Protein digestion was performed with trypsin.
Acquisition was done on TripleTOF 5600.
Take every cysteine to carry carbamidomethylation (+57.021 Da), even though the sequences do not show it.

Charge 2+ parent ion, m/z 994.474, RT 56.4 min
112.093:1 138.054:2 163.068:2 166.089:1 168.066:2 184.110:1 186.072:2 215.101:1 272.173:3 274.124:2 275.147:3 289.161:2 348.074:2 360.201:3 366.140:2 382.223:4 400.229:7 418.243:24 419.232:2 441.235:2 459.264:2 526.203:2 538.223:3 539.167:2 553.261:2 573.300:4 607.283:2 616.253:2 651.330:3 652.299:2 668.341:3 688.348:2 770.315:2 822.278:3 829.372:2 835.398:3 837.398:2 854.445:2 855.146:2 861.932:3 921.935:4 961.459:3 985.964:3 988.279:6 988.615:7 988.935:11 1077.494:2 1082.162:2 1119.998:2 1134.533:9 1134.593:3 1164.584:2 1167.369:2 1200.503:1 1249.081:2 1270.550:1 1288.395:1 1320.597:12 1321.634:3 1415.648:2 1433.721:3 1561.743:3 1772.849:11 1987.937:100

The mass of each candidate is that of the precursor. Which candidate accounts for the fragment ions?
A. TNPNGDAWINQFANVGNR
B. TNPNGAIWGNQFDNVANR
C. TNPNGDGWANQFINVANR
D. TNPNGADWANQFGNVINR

Select B (TNPNGAIWGNQFDNVANR). The counts of b and y ions that match are 3 for A, 13 for B, 7 for C and 3 for D.

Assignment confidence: almost certain
Fragment annotation: parent (1987.937) | y11 (1320.597) | y16 (1772.849) | y10 (1134.533) | y5 (573.300) | b7 (668.341) | y7 (835.398) | b6-NH3 (538.223) | y14 (1561.743) | y3 (360.201) | parent-NH3^2 (985.964) | y2 (289.161) | y11-NH3^2 (652.299) | y6 (688.348) | y4 (459.264) | b8-NH3 (837.398) | y9 (1077.494) | b13 (1415.648)